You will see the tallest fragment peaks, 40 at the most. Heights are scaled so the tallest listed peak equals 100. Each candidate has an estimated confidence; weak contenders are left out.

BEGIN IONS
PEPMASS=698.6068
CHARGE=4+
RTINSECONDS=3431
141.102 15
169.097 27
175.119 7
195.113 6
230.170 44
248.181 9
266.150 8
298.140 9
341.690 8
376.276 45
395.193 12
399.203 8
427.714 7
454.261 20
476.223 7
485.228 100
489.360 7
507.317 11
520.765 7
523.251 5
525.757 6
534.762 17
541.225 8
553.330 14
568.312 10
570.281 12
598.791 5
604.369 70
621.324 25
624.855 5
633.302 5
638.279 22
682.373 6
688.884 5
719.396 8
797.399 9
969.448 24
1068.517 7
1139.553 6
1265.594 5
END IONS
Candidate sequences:
#1 [TMT6plex]-SHVEDGDVAGSPAVPPAEQDPMK[TMT6plex] (99%)
Formula: C114[13C]8H193N29[15N]2O41S | Error: +2.9 ppm | Bonds covered: 14 of 22 | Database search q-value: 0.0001 | Protein match: Ribosome-binding protein 1 (Rrbp1, Q99PL5) | Residues the ladder does not order: S1-H2, S11-V14, P15-Q19
Fragment annotation: 376.28 is y1; 507.32 is y2; 604.37 is y3; 719.40 is y4; 621.32 is y9^2; 454.26 is b2; 553.33 is b3; 682.37 is b4; 341.69 is b4^2; 797.40 is b5; 399.20 is b5^2; 427.71 is b6^2; 969.45 is b7; 485.23 is b7^2; 1068.52 is b8; 534.76 is b8^2; 1139.55 is b9; 570.28 is b9^2; 598.79 is b10^2; 476.22 is b7-H2O^2; 525.76 is b8-H2O^2; 1265.59 is b11-H2O; 633.30 is b11-H2O^2; 141.10 is internal PA-CO; 169.10 is internal PA; 195.11 is internal PP; 266.15 is internal PPA; 298.14 is internal PAE; 395.19 is internal PPAE; 523.25 is internal PPAEQ; 541.23 is internal PAEQD; 638.28 is internal PPAEQD; 230.17 is intact tag

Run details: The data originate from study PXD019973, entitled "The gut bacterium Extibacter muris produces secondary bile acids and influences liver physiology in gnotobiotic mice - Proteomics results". The analysed material came from Mus musculus. Digestion was done with trypsin. MS instrument: Q Exactive HF.